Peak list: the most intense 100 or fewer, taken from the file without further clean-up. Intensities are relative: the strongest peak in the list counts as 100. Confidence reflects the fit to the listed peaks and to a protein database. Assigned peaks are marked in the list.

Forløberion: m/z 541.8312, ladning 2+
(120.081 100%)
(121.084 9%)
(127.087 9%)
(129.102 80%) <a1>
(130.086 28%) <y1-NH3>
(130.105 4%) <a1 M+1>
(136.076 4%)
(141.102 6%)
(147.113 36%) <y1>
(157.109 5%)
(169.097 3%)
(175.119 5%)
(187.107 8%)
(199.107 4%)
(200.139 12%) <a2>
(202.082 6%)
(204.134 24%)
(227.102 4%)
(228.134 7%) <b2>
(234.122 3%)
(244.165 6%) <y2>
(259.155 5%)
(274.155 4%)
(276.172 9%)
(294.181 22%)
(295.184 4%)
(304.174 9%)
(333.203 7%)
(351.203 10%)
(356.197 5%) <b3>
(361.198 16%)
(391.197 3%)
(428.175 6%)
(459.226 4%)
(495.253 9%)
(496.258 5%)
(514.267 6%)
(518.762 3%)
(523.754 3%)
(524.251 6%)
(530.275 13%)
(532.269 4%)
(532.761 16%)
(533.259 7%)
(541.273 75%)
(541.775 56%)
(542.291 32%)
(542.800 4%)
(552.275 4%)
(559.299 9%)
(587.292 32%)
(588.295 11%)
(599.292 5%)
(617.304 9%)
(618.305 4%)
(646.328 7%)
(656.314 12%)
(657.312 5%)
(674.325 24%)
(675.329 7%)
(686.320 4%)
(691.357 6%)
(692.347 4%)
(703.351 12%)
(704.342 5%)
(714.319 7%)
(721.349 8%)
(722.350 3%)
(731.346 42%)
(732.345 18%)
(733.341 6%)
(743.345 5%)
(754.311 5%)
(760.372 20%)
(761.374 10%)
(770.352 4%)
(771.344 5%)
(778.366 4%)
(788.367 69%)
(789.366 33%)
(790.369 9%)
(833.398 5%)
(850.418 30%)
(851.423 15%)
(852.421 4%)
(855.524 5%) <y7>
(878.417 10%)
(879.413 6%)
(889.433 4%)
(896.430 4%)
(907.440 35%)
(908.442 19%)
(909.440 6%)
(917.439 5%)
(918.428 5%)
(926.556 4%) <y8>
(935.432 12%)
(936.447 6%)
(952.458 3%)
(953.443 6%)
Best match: (+57.02)-VAQILKEPK
Confidence: tentative, 60%
Neutral mass: 1081.648 Da

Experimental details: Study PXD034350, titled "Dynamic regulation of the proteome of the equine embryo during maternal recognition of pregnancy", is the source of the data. Species of origin: Equus caballus. Digestion protease: trypsin. The mass spectrometer used was Q Exactive HF, with HCD as the fragmentation method.